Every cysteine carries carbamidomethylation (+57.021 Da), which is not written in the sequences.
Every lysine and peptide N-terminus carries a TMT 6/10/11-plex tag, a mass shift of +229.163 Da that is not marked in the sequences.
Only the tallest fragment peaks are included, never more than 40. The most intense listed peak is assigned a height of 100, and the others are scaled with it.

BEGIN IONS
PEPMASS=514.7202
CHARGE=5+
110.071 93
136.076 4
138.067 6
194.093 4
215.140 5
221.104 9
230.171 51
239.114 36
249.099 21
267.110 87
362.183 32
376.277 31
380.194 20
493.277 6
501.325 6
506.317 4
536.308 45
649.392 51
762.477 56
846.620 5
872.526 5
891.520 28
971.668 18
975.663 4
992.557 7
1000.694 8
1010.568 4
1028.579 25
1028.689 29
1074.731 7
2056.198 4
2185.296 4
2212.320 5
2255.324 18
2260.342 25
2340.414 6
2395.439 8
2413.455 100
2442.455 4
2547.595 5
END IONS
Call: TGLIKGSGTAEVELKK plus a sodium ion in place of a proton (+21.982 Da), site not determined - tentative, 40%
Measured neutral mass: 2568.565 Da
Peak labels: 230.171 = whole tag | 376.277 = y1+ | 1028.689 = b6+ | 971.668 = b5+ | 1000.694 = a6+ | 1074.731 = y5+ | 501.325 = b3+ | 846.620 = y3+ | 975.663 = y4+

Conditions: organism=Homo sapiens. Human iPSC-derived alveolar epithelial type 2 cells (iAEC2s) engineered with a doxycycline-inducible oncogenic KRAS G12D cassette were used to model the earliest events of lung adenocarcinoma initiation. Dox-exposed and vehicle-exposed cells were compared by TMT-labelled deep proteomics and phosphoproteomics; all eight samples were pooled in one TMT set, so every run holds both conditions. Sample details: strain: iPSC line with NKX2-1 GFP and SFTPC tdTomato reporters; material: iPSC-derived alveolar epithelial type 2 cells; genotype: doxycycline-inducible KRAS G12D in AAVS1; extract: whole proteome; tmt mix: doxycycline vs vehicle. Protease used: trypsin. Analysis was carried out on Q Exactive HF-X. Fragment m/z values are singly charged equivalents where a charge could be assigned, and as recorded otherwise.